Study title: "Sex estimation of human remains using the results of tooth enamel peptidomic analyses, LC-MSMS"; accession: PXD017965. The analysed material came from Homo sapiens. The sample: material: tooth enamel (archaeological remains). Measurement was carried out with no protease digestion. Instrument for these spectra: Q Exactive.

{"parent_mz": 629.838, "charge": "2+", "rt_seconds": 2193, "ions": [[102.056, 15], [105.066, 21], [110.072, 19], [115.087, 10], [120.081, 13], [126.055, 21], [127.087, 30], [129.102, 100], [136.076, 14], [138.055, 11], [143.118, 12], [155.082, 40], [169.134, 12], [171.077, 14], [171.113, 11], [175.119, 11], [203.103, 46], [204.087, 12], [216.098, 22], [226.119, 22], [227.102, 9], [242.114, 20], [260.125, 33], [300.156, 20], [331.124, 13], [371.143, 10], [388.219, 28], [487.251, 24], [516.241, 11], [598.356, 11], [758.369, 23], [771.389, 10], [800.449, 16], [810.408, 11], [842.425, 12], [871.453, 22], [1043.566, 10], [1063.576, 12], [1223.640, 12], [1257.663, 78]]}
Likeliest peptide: SQDKGIEIKGPS (0.99)
Elemental formula: C53H91N15O20 | Explained intensity: 33% | Bond coverage: 8 of 11 | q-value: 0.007 | Source protein: Dentin sialophosphoprotein (DSPP, Q9NZW4) | Taxon: Homo sapiens
Fragment annotation:
immonium E: 102.056
y2: 203.103
b2: 216.098
y3-H2O: 242.114
y3: 260.125
int(GIE): 300.156
b3: 331.124
y4: 388.219
b5: 516.241
b7: 758.369
y8: 800.449
b8: 871.453
y10: 1043.566